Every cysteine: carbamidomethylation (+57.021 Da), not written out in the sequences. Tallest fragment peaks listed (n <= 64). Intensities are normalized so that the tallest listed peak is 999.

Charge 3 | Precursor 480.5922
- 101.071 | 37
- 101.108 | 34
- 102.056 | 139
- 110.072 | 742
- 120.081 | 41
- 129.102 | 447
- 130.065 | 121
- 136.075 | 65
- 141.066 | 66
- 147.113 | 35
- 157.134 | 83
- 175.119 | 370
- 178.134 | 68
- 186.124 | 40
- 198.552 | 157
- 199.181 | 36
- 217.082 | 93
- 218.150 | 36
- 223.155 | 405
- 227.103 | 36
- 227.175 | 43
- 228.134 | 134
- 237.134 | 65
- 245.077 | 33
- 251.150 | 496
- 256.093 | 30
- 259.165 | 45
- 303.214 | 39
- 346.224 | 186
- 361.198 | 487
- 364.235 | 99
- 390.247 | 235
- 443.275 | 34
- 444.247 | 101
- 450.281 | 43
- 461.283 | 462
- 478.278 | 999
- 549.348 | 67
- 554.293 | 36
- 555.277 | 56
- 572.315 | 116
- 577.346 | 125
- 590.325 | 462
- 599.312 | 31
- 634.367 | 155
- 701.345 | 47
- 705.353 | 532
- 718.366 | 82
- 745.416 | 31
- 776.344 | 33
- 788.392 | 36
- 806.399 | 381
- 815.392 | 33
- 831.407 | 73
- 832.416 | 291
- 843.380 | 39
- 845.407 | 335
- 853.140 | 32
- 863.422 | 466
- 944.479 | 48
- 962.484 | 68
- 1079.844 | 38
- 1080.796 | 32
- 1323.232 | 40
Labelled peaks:
y1: 175.119
y2: 303.214
y3: 390.247
y4: 461.283
y5: 590.325
y6: 705.353
y7: 806.399
y8: 863.422
y9: 962.484
b2: 251.150
b3: 364.235
b4: 478.278
b5: 577.346
b6: 634.367
y4-H2O: 443.275
y5-H2O: 572.315
y7-H2O: 788.392
y8-H2O: 845.407
y9-H2O: 944.479
b3-H2O: 346.224
a2: 223.155
a4: 450.281
a5: 549.348
int. LL-CO: 199.181
int. TD: 217.082
int. LL: 227.175
int. LN: 228.134
int. DE: 245.077
Imm-K: 101.108
Imm-E: 102.056
Imm-H: 110.072
Candidate sequences: {"HLLNVGTDEASKR": "99%"}
Molecular formula: C60H102N20O21; Calculated monoisotopic mass: 1438.7528 Da; Precursor error: +1.3 ppm; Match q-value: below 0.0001

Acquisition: The sample originates from Schistosoma mansoni. Experimental condition: material: esophageal fragment; time: adult, 45 days after mouse infection. Peptides were produced with trypsin as the protease.